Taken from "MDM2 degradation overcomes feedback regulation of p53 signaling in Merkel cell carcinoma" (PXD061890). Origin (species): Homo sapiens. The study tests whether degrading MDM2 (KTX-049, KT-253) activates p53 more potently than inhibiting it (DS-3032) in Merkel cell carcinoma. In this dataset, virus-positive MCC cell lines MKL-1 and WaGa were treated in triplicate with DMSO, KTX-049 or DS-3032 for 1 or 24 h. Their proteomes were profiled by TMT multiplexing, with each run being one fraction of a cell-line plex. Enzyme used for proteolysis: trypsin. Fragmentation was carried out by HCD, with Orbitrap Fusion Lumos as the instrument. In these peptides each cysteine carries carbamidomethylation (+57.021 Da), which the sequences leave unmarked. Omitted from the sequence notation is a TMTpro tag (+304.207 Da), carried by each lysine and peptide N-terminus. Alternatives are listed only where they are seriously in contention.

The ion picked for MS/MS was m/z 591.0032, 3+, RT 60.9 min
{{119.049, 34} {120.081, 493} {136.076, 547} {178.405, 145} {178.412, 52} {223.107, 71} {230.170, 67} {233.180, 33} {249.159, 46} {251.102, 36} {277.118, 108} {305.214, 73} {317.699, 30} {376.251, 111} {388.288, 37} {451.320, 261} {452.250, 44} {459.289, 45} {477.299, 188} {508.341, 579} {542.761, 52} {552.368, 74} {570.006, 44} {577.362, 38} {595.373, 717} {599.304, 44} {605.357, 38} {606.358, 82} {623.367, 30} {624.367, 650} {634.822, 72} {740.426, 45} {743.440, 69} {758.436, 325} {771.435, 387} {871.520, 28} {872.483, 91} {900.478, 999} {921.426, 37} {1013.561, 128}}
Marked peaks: y1 +K 451.32, y2 +G 508.34, y3 +S 595.37, y4 +Y 758.44, y5 +I 871.52, b1 +A 376.25, b2 +T 477.30, b3 +F 624.37, b4 +F 771.44, b5 +E 900.48, b6 +I 1013.56, y3-H2O 577.36, y4-H2O 740.43, b2-H2O 459.29, b3-H2O 606.36, a4 743.44, a5 872.48, int YS-CO 223.11, int YS 251.10, int FE 277.12, F immonium 120.08, Y immonium 136.08, cleaved tag 305.21
Plausible peptides: {"ATFFEIYSGK": "99%"}
Modifications: only the fixed ones | Elemental formula: C72[13C]14H129N13[15N]4O22 | Mass error: +1.6 ppm | Bond coverage: 9 of 9 | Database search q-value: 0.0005 | From protein: Kinesin-like protein KIF2A (KIF2A, O00139) | Position in protein: 364-373 | Taxon: Homo sapiens | Observed mass: 1769.988 Da | Termini: one end was not made by the enzyme